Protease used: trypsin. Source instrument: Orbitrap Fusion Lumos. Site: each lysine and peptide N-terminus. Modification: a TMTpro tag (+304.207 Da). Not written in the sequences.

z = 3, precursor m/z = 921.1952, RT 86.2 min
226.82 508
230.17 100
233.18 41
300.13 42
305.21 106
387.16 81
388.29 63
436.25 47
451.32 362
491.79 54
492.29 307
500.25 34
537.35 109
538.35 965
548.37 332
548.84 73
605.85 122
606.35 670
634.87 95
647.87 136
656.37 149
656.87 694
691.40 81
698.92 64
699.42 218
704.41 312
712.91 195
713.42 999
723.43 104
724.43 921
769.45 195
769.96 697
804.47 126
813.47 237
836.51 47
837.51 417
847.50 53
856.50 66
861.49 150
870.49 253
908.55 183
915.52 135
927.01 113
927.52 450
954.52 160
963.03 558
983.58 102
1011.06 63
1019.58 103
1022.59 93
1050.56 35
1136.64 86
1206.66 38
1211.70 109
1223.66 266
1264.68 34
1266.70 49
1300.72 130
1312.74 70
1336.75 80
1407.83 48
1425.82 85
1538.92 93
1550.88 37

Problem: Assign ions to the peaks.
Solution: 300.13 is int(NNA) | 305.21 is intact tag | 387.16 is int(SNNA) | 436.25 is b1 | 451.32 is y1 | 492.29 is b3 2+ | 538.35 is y2 | 548.84 is b4 2+ | 606.35 is b5 2+ | 647.87 is b6-H2O 2+ | 656.87 is b6 2+ | 704.41 is b7-H2O 2+ | 713.42 is b7 2+ | 724.43 is y3 | 769.96 is b8 2+ | 804.47 is b9-H2O 2+ | 813.47 is b9 2+ | 837.51 is y4 | 861.49 is b10-H2O 2+ | 870.49 is b10 2+ | 908.55 is y5 | 915.52 is prec-NH3 3+ | 927.52 is b11 2+ | 954.52 is b12-NH3 2+ | 963.03 is b12 2+ | 983.58 is b3 | 1011.06 is b13-NH3 2+ | 1019.58 is b13 2+ | 1022.59 is y6 | 1136.64 is y7 | 1211.70 is b5 | 1223.66 is y8 | 1312.74 is b6 | 1336.75 is y9 | 1425.82 is b7 | 1538.92 is b8 | 1550.88 is y11

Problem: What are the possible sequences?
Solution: MKDIDTLISNNALWSK, firm, 99%

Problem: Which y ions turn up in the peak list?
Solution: y1, y2, y3, y4, y5, y6, y7, y8, y9 and y11.

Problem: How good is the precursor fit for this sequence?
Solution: m/z (calc) = 921.1961; error = -1.0 ppm.

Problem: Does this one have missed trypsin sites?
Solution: 1 found, after K2.